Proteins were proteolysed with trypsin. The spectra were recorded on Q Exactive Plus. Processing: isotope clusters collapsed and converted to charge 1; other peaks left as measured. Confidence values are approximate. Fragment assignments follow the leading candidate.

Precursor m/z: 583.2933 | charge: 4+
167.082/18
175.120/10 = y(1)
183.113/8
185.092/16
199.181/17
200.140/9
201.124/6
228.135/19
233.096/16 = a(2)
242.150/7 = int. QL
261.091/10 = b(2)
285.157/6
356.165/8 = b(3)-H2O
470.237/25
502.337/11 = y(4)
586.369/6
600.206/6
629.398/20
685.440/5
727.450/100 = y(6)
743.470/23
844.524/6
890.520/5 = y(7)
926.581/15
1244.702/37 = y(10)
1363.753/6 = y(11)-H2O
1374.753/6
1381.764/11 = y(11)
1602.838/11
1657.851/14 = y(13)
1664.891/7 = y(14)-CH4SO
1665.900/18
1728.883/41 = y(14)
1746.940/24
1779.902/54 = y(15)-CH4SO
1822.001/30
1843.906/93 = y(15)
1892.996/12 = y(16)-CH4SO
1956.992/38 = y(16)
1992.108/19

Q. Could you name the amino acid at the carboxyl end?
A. It is arginine (R).

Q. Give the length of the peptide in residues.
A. Peptide length = 19 residues.

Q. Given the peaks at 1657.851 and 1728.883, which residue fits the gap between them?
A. A difference of 71.032 is observed; it matches alanine (A), residue mass 71.037.

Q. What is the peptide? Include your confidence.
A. EMLLDAM[Oxidation]EHPEKYPQLTIR, confident, 99%

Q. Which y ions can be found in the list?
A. y1, y4, y6, y7, y10, y11, y13, y14, y15 and y16.

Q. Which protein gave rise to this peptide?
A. Formate acetyltransferase (WP5S18C02_16880, A0A6S5JQE4), residues 714 to 732 (not unique: other genes encoding it, 2).

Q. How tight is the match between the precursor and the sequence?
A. Error -0.2 ppm vs. calculated m/z 583.2934.